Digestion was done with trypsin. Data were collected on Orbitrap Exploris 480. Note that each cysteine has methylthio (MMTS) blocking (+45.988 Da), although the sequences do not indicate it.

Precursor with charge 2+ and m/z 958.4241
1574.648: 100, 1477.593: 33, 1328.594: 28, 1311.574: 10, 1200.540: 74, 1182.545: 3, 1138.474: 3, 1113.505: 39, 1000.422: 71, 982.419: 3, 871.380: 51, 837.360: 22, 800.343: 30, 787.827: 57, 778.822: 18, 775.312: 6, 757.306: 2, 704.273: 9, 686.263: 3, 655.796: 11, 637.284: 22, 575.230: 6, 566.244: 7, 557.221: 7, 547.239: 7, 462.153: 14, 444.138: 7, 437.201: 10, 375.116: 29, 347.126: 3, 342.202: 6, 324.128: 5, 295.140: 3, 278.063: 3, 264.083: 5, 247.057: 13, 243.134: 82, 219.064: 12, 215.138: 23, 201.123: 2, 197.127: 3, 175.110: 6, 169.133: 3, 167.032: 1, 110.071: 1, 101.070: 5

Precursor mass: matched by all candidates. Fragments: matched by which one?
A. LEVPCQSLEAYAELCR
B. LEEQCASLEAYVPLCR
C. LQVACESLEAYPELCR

Option A. Matched b and y ions per candidate: 15 for A, 3 for B and 2 for C.

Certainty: almost certain
Explained peaks: 101.07 = imm Q, 169.13 = int VP-CO, 197.13 = int VP, 201.12 = int SL, 215.14 = a(2), 219.06 = int PC-CO, 243.13 = b(2), 247.06 = int PC, 278.06 = int CQ, 342.20 = b(3), 375.12 = int PCQ, 437.20 = y(3), 566.24 = y(4), 575.23 = int PCQSL, 637.28 = y(5), 655.80 = y(11)-H2O 2+, 704.27 = int PCQSLE, 778.82 = y(13)-H2O 2+, 787.83 = y(13) 2+, 800.34 = y(6), 837.36 = y(14) 2+, 871.38 = y(7), 982.42 = y(8)-H2O, 1000.42 = y(8), 1113.51 = y(9), 1200.54 = y(10), 1311.57 = y(11)-NH3, 1328.59 = y(11), 1477.59 = y(12), 1574.65 = y(13)